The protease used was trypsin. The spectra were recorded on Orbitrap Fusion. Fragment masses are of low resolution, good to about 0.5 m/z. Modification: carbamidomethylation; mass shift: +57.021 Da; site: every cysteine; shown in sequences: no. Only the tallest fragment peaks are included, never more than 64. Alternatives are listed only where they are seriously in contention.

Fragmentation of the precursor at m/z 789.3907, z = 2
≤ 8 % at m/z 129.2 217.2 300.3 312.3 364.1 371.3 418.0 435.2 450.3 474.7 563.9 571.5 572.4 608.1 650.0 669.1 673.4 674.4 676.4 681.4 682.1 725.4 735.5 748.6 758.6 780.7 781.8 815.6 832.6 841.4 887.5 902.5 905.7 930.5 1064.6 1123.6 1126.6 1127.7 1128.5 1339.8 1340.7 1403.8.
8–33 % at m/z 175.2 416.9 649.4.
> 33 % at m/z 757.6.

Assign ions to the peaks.
175.2 [y1]; 217.2 [b2]; 416.9 [y6++]; 435.2 [b4]; 450.3 [y3]; 608.1 [y10++]; 676.4 [y5]; 681.4 [y11++]; 780.7 [precursor-H2O++]; 832.6 [y6]; 902.5 [b8]; 1126.6 [y9-NH3]; 1127.7 [y9-NH3 13C]; 1403.8 [b12]

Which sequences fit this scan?
TDM(ox)APVDRPEFKR (confidence 99%)